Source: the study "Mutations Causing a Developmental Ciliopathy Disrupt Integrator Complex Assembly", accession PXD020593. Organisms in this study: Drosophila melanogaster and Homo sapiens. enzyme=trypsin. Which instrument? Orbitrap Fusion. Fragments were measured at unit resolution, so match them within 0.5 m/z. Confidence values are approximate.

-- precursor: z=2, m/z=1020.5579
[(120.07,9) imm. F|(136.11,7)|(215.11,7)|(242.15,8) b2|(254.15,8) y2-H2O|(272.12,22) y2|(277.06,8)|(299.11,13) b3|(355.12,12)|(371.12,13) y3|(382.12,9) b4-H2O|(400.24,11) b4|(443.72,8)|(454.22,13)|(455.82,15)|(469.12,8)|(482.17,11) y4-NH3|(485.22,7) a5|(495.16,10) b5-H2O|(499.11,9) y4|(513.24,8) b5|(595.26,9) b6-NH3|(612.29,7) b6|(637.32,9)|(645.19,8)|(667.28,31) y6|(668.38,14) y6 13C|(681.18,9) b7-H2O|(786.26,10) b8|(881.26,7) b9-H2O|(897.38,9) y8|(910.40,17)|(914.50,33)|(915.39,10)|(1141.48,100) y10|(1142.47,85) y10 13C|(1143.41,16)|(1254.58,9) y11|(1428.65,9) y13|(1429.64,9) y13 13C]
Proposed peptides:
1) LQGTLVSSLPFTEPAQVPR (very high)
Mods: none
Chemical formula: C92H150N24O28
Theoretical neutral mass: 2039.1051 Da